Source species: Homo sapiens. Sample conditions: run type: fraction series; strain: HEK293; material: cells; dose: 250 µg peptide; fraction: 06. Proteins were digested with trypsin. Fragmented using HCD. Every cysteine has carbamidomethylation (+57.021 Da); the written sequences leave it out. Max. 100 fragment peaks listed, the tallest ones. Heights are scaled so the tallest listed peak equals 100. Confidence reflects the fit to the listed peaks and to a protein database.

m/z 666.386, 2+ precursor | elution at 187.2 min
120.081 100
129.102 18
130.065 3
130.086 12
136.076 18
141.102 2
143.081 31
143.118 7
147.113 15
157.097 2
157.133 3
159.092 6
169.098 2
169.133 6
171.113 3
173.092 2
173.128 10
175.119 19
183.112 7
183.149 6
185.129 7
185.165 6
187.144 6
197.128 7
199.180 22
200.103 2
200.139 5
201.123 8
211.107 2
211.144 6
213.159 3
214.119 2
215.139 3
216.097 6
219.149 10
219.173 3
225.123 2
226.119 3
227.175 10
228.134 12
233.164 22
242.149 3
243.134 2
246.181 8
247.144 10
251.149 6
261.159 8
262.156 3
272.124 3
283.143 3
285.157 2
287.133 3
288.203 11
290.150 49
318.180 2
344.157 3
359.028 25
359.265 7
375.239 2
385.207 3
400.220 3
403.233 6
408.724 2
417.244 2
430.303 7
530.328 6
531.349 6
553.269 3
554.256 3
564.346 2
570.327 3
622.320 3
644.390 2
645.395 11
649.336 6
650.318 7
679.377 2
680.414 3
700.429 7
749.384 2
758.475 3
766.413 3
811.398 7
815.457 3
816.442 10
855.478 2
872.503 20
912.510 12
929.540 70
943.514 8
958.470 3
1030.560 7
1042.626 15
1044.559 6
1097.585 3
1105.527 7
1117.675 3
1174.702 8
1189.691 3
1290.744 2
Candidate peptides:
1. (carb)-VFIGNLNTAIVK 70%
2. (carb)-VFIGNLNTALVK 30%
Assignments (first sequence):
ion	m/z
y1	147.113
y2	246.181
y3	359.265
y4	430.303
y5	531.349
y6	645.395
y7	758.475
y9	929.540
y10	1042.626
y11	1189.691
b1	143.081
b2	290.150
b3	403.233
y1-H2O	129.102
y1-NH3	130.086
y9-NH3	912.510
a2	262.156
a3	375.239
int(IG-CO)	143.118
int(AI-CO)	157.133
int(IG)	171.113
int(TA)	173.092
int(AI)	185.129
int(IV-CO)	185.165
int(NL-CO)	200.139
int(IV)	213.159
int(NT)	216.097
int(NL)	228.134
int(FI-CO)	233.164
int(FI)	261.159
int(IGN)	285.157
int(NTA)	287.133
int(FIG)	318.180
int(LNTA)	400.220
immonium F	120.081